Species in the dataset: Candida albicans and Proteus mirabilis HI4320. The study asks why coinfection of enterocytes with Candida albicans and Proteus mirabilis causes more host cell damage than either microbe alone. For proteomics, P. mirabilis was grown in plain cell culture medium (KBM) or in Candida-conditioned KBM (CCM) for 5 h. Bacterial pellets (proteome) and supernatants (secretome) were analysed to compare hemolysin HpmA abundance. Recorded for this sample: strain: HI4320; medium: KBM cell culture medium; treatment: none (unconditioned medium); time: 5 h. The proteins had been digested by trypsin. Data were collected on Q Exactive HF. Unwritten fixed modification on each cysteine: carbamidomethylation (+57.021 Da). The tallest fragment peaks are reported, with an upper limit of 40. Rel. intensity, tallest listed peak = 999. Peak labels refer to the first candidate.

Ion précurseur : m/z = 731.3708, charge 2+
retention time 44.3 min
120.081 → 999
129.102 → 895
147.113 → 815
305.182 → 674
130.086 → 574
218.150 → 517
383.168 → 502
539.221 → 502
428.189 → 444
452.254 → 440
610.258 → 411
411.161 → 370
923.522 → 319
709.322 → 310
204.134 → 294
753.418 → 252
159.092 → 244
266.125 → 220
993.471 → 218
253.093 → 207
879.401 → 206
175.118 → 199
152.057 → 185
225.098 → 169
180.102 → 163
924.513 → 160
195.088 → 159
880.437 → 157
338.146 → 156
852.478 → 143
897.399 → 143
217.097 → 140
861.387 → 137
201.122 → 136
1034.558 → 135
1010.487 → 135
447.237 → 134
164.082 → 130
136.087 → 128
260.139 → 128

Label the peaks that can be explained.
147.113 y1 +K, 218.150 y2 +A, 305.182 y3 +S, 452.254 y4 +F, 753.418 y7 +STL, 852.478 y8 +V, 923.522 y9 +A, 411.161 b4, 539.221 b5 +Q, 610.258 b6 +A, 709.322 b7 +V, 897.399 b9 +ST, 1010.487 b10 +L, 129.102 y1-H2O, 130.086 y1-NH3, 201.122 y2-NH3, 1034.558 y10-NH3, 879.401 b9-H2O, 993.471 b10-NH3, 383.168 a4, 225.098 int DH-CO, 253.093 int DH, 266.125 int HQ, 120.081 Imm-F

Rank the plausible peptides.
ASDHQAVSTLFSAK
P(correct): 99%
Competing matches: none in contention

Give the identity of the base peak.
Peak m/z 120.081 -> Imm-F: the immonium ion of phenylalanine.

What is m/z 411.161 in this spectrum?
At m/z 411.161: b4, corresponding to the first 4 residues (ASDH), charge 1+.

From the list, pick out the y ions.
y1, y2, y3, y4, y7, y8 and y9.